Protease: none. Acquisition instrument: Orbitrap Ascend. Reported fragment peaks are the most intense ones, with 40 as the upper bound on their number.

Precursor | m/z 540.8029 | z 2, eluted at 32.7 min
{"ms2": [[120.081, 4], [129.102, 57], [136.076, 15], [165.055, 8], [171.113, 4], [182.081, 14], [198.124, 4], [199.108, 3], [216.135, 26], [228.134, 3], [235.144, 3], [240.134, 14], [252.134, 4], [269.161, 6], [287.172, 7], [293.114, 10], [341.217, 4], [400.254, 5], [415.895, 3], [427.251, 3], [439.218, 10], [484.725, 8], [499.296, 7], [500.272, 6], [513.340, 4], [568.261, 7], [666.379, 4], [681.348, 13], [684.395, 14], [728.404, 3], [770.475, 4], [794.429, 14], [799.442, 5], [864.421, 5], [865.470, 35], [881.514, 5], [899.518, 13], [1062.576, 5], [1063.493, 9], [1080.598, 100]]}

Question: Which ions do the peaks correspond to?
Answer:
ion	m/z
y1	182.081
y3	439.218
y4	568.261
y5	681.348
y6	794.429
y7	865.470
b2	216.135
b3	287.172
b4	400.254
b5	513.340
b7	770.475
b8	899.518
y2-H2O	293.114
b2-H2O	198.124
b2-NH3	199.108
b3-H2O	269.161
b8-H2O	881.514
prec	1080.598
int IEKE	500.272
imm(Y)	136.076

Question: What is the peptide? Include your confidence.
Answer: SKAIIEKEY [99%]

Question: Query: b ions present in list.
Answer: b2, b3, b4, b5, b7 and b8.